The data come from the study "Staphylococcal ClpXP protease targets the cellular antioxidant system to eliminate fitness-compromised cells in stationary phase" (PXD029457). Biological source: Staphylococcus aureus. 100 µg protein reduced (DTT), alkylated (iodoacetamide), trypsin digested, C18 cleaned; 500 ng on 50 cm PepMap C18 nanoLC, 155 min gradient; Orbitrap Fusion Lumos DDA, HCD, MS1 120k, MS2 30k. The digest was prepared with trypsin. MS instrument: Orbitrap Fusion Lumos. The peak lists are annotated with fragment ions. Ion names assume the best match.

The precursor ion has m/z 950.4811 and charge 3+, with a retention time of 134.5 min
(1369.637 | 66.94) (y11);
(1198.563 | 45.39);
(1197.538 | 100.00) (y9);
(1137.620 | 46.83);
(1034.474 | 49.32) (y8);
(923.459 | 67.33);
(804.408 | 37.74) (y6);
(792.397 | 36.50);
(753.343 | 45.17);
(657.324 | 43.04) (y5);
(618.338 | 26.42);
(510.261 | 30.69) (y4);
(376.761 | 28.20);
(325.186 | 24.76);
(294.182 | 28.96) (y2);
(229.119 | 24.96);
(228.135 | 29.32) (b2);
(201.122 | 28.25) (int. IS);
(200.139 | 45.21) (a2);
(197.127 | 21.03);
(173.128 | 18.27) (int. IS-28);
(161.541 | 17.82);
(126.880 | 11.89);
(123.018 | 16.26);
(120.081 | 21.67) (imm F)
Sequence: NISANEAVSLPLTGITAYETFFDTFK
Certainty: 90%
PTMs: none
Molecular formula: C131H197N29O42
Monoisotopic mass: 2848.4171 Da
Precursor mass error: +1.5 ppm
Intensity explained: 55%
Cleavages seen: 8 of 25
Source protein: Zinc-type alcohol dehydrogenase-like protein SAV2186 (SAV2186, P63475)
Peptide ends: one end was not made by the enzyme
Residues the ladder does not order: N1-I2, S3-I15, T16-A17, E19-T20, D23-T24, F25-K26